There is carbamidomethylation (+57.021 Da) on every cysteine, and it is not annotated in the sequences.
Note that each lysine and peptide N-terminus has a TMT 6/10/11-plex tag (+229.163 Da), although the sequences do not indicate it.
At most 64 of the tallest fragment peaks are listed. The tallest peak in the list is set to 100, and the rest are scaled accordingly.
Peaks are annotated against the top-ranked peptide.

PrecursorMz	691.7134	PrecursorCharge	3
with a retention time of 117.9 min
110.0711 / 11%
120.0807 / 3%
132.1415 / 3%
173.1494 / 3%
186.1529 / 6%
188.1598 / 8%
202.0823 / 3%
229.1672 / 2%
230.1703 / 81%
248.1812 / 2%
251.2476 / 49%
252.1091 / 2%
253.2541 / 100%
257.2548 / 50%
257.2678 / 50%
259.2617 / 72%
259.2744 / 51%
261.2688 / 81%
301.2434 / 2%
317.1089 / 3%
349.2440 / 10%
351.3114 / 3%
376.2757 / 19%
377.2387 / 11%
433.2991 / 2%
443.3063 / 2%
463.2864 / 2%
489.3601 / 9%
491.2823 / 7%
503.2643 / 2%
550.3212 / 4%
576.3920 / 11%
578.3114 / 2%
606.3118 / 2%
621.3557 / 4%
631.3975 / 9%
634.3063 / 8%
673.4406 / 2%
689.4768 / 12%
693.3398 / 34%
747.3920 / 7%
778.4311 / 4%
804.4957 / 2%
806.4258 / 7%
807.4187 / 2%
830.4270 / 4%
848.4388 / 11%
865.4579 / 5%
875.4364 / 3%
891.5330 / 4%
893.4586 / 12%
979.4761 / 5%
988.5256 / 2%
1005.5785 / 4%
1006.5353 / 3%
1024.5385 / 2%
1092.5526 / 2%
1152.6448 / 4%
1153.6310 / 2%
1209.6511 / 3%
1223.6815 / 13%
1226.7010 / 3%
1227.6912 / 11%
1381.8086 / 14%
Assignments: 376.2757 (y(1)), 433.2991 (y(2)), 631.3975 (y(4)), 491.2823 (y(7)^2+), 503.2643 (b(3)), 634.3063 (b(4)), 747.3920 (b(5)), 848.4388 (b(6)), 979.4761 (b(7)), 1092.5526 (b(8)), 830.4270 (b(6)-18), 606.3118 (b(9)-18^2+), 110.0711 (imm H), 230.1703 (whole tag)
ID: ESGMITMLHNVPTGK
How sure: 90%
Lower-ranked matches: n/a
Modified residues: only the fixed ones | Calculated mass: 2072.1164 Da | Precursor mass error: +0.9 ppm | Cleavages seen: 9 of 14 | Order not shown by the fragments: E1-G3, H9-V11, P12-T13
Probably mixed in: FNSDLSLK [z=2] - 489.3601 (y(2)), 576.3920 (y(3)), 578.3114 (b(3)), 689.4768 (y(4)), 693.3398 (b(4)), 806.4258 (b(5)), 891.5330 (y(6)), 893.4586 (b(6)), 1005.5785 (y(7)), 1006.5353 (b(7))

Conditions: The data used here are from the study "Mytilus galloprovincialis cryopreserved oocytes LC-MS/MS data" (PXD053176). Species: Mytilus galloprovincialis. The sample: material: oocytes; multiplexed conditions: seawater control, DMSO 1.5 M, ethylene glycol 1.5 M, each cryoprotectant with flash freezing or monitored slow freezing; fraction: 6. Proteolysis: trypsin. Acquired on LTQ Orbitrap Elite.